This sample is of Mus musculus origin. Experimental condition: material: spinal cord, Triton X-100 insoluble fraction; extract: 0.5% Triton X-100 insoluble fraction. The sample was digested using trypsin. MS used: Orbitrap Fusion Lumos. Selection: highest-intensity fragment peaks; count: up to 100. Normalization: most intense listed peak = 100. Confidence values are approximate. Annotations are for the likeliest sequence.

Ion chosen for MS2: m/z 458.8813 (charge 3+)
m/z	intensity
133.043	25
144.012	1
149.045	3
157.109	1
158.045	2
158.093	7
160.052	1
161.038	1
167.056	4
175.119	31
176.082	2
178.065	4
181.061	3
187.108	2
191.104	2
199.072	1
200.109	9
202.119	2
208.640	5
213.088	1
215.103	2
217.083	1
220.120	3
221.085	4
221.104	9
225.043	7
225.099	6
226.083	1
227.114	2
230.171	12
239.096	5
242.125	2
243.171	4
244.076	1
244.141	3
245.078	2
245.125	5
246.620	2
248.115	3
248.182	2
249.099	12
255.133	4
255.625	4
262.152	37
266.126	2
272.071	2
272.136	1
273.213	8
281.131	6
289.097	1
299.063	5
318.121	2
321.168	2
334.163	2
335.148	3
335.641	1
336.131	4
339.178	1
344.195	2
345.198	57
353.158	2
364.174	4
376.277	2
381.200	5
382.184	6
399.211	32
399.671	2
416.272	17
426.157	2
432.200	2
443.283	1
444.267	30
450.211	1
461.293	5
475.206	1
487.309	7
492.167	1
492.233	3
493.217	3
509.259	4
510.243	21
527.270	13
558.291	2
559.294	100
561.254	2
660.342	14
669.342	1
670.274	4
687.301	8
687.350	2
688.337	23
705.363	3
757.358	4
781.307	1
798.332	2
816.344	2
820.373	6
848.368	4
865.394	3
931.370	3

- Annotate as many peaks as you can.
  m/z 559.294: b3
m/z 345.198: b1
m/z 262.152: y2
m/z 399.211: y3
m/z 175.119: y1
m/z 444.267: b2
m/z 133.043: C(cam) immonium
m/z 688.337: b4
m/z 510.243: y4-NH3
m/z 416.272: a2
m/z 660.342: a4
m/z 527.270: y4
m/z 230.171: tag ion
m/z 200.109: y3²⁺
m/z 687.301: y5
m/z 158.093: y1-NH3
m/z 382.184: y3-NH3
m/z 820.373: a5
m/z 225.099: HS internal
m/z 245.125: y2-NH3
m/z 381.200: y3-H2O
m/z 670.274: y5-NH3
m/z 255.133: y4-H2O²⁺
m/z 255.625: y4-NH3²⁺
m/z 848.368: b5
m/z 509.259: y4-H2O
m/z 931.370: y7
m/z 335.148: y5-H2O²⁺
m/z 244.141: y2-H2O
m/z 816.344: y6
m/z 187.108: VD-CO internal
m/z 798.332: y6-H2O
m/z 191.104: y3-H2O²⁺
m/z 399.671: y6-H2O²⁺
m/z 215.103: VD internal
m/z 266.126: QH internal
m/z 353.158: QHS internal
m/z 426.157: C[Carbamidomethyl]QH internal
m/z 245.078: DE internal
m/z 335.641: y5-NH3²⁺
m/z 289.097: C[Carbamidomethyl]Q internal
m/z 157.109: y1-H2O
m/z 217.083: DE-CO internal

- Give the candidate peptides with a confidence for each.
  * [TMT6plex]-DVDEC[Carbamidomethyl]QHSR, 0.99

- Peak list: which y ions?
  y1, y2, y3, y4, y5, y6 and y7.

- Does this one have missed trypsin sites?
  It has none.

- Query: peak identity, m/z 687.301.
  m/z: 687.301 | Ion: y5 | Description: the last 5 residues (CQHSR), charge 1+